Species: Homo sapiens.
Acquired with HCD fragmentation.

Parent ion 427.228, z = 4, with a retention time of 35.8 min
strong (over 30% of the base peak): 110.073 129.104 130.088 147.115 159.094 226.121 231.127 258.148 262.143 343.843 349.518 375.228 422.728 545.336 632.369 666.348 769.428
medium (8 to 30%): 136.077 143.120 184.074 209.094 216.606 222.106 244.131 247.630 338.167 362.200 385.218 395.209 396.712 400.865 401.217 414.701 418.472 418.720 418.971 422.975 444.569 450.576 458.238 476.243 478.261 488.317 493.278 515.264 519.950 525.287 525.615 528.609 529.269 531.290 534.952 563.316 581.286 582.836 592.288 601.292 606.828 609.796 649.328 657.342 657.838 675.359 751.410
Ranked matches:
1) NNKHSGLWHSGLIDK: high, 99%
Modifications: none | Intensity explained: 64% | Cleavages seen: 13 of 14 | From protein: Torsin-1B (TOR1B, O14657) | Protein's organism: Homo sapiens | Order not fixed by the main ion series: G6-L7
Assignments: H immonium 110.073, y1-H2O 129.104, y1-NH3 130.088, y1 147.115, W immonium 159.094, y2-H2O 244.131, b4^2 247.630, internal-SGL 258.148, y2 262.143, y3 375.228, y7^2 385.218, internal-HSGL 395.209, prec-H2O^4 422.728, prec-NH3^4 422.975, y12^3 450.576, b4-H2O 476.243, y8^2 478.261, y4 488.317, y13^3 493.278, y14^3 531.290, y5 545.336, y10^2 563.316, b5 581.286, y11^2 606.828, b11^2 609.796, y6 632.369, b12-H2O^2 657.342, b12-H2O^2 M+1 657.838, y12-H2O^2 666.348, y12^2 675.359, y7 769.428